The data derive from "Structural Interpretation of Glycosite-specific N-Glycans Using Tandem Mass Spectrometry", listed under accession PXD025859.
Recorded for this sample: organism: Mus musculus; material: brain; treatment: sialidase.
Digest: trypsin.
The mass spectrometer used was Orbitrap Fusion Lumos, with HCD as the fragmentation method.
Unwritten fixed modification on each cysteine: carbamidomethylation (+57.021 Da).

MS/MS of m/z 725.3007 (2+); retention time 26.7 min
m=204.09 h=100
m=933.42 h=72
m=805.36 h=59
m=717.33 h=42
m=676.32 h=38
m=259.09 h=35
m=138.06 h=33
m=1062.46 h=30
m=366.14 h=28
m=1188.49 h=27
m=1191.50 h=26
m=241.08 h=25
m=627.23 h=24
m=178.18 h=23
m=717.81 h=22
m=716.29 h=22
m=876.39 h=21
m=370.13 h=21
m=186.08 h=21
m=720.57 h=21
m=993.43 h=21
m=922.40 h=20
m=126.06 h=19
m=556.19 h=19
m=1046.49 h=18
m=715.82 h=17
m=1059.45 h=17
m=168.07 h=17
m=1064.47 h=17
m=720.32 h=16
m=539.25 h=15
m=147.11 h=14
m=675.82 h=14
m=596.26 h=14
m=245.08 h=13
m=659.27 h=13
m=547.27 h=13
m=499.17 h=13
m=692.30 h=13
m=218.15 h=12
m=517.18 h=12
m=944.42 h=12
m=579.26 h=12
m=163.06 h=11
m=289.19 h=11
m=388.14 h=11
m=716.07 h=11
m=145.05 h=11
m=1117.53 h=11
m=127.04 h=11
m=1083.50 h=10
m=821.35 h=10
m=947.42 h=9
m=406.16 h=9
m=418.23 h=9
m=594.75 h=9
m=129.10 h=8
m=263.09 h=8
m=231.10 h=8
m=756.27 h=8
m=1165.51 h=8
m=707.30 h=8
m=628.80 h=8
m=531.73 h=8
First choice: EEEEGAEEEEAAK
Est. probability: 99%
Modifications: none; Formula: C57H88N14O30; Mass error: +5.4 ppm; Explained intensity: 43%; Backbone bonds with an ion: 11 of 12; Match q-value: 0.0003; Precursor neutral mass: 1448.587 Da; Peptide ends: one end was not made by the enzyme
Annotated peaks: 129.10 is y1-H2O | 147.11 is y1 | 218.15 is y2 | 231.10 is a2 | 241.08 is b2-H2O | 259.09 is b2 | 289.19 is y3 | 370.13 is b3-H2O | 388.14 is b3 | 418.23 is y4 | 499.17 is b4-H2O | 517.18 is b4 | 531.73 is y10++ | 547.27 is y5 | 556.19 is b5-H2O | 596.26 is y11++ | 627.23 is b6-H2O | 676.32 is y6 | 716.29 is parent-H2O++ | 756.27 is b7-H2O | 805.36 is y7 | 876.39 is y8 | 933.42 is y9 | 1062.46 is y10 | 1191.50 is y11